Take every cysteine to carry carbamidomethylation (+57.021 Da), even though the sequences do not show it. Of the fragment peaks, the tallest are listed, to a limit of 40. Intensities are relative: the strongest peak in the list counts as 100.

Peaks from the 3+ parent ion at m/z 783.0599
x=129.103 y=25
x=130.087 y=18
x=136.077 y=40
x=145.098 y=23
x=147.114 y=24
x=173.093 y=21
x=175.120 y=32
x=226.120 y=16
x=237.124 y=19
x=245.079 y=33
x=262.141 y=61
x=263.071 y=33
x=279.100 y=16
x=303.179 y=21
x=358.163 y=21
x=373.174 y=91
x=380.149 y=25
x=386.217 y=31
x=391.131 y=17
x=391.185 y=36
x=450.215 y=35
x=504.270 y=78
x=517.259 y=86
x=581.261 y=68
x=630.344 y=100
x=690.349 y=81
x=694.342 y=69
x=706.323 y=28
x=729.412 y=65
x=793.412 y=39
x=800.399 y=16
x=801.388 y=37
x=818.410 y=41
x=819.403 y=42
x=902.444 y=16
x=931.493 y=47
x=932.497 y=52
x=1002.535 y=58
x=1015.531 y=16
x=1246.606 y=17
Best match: KVERNRTAM[Oxidation]DQALQWLEDK
Confidence in the match: high
Modified residues: oxidation on M9; Monoisotopic mass: 2346.1750 Da; Intensity explained: 44%; Measured neutral mass: 2346.158 Da; Residues the ladder does not order: K1-Q11
Peaks accounted for: 129.103 = y1-H2O | 130.087 = y1-NH3 | 147.114 = y1 | 262.141 = y2 | 358.163 = LED internal | 373.174 = y3-H2O | 391.131 = M[Oxidation]DQ internal | 391.185 = y3 | 504.270 = y4 | 690.349 = y5 | 800.399 = y6-H2O | 801.388 = y6-NH3 | 818.410 = y6 | 931.493 = y7 | 932.497 = y7 isotope | 1002.535 = y8
Further peaks fit a co-eluting peptide: IPIHNEDITYDELVLMM[Oxidation]QR/3 at m/z 782.72, with 175.120 = y1 | 303.179 = y2 | 450.215 = y3 | 581.261 = y4 | 694.342 = y5 | 793.412 = y6 | 819.403 = b7

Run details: The sample comes from Homo sapiens. These are HCD spectra.